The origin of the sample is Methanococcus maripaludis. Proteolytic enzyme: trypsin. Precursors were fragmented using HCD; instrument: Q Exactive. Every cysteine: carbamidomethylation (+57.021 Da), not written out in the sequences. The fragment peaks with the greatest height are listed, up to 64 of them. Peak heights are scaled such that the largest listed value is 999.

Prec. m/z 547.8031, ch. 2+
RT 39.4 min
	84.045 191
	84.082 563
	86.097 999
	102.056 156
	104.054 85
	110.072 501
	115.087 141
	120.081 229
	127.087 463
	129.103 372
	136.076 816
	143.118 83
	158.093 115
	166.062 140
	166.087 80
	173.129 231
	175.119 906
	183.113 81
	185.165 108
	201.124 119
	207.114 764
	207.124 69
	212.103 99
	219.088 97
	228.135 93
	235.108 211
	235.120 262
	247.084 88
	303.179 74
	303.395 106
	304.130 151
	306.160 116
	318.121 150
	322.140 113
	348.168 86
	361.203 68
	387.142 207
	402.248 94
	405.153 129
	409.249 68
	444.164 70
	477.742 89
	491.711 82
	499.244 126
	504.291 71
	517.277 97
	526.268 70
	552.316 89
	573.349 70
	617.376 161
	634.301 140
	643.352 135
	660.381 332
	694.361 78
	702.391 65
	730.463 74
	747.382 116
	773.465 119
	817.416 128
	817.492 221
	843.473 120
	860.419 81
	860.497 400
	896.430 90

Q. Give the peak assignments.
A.
immonium Q-NH3 84.045
immonium L/I 86.097
immonium Y 136.076
y1-NH3 158.093
internal-SL-CO 173.129
y1 175.119
internal-SL-H2O 183.113
internal-SL 201.124
a2 207.114
internal-VQ 228.135
b2 235.108
y2 303.179
b3-H2O 304.130
b3 322.140
y3 402.248
y4 573.349
y5-NH3 643.352
y5 660.381
y6 773.465
y7-NH3 843.473
y7 860.497

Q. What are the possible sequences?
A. AYSLSK[Carbamyl]VQR (0.90)